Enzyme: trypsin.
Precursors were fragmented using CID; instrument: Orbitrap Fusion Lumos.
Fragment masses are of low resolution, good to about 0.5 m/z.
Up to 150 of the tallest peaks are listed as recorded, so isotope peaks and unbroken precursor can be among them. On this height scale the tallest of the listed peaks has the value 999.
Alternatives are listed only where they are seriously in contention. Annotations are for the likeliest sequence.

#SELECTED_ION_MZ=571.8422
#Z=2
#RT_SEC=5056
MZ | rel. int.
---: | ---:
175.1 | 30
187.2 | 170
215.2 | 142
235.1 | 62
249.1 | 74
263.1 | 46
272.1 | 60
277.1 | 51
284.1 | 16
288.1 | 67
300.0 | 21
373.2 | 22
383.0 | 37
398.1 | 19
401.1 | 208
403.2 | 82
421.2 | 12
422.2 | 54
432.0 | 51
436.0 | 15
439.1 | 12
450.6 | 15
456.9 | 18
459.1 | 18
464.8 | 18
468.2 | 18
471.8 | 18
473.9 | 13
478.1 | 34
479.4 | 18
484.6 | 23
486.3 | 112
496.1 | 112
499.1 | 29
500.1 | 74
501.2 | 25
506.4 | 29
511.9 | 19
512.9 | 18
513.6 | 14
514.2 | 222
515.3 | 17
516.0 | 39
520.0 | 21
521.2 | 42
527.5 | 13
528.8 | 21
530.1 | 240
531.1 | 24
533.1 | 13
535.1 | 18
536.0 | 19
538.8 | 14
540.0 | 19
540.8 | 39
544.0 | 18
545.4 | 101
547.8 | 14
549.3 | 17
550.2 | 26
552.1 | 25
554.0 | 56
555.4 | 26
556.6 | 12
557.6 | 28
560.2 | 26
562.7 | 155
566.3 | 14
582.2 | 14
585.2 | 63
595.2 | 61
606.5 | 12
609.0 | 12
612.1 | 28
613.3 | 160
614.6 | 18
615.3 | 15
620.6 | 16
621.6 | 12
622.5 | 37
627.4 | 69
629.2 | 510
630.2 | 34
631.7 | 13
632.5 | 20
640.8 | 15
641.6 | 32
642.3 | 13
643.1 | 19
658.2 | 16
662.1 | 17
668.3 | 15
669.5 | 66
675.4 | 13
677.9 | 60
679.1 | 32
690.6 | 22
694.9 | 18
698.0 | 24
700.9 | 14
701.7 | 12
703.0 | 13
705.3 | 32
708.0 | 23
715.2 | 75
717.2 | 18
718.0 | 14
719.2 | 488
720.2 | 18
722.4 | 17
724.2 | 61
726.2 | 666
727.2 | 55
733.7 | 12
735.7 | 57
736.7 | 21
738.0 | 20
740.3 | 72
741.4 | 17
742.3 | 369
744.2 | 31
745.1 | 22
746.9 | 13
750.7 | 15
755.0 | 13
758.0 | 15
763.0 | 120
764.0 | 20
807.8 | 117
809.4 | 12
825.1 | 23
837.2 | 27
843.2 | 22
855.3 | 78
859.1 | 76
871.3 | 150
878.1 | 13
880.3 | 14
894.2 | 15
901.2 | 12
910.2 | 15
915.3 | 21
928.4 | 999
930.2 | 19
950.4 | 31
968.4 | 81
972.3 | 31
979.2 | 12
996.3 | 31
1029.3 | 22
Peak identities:
mz,ion
175.1,y1 +R
288.1,y2 +I
530.1,y4 +EI
629.2,y5 +V
742.3,y6 +I
871.3,y7 +E
928.4,y8 +G
272.1,b3 +TLG
514.2,b5 +EI
613.3,b6 +V
855.3,b8 +EI
968.4,b9 +I
496.1,b5-H2O
595.2,b6-H2O
837.2,b8-H2O
950.4,b9-H2O
585.2,a6
401.1,b4 or y3
562.7,precursor-H2O++
515.3,b5 M+1
531.1,y4 M+1
630.2,y5 M+1
Peptide call: TLGEIVEIIR
Probability correct: 99%
Modified residues: none | Molecular formula: C51H91N13O16 | Precursor error: -0.7 ppm | Explained intensity: 42% | Cleavages seen: 7 of 9 | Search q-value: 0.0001 | Observed mass: 1141.670 Da | Order not fixed by the main ion series: T1-L2, E7-I8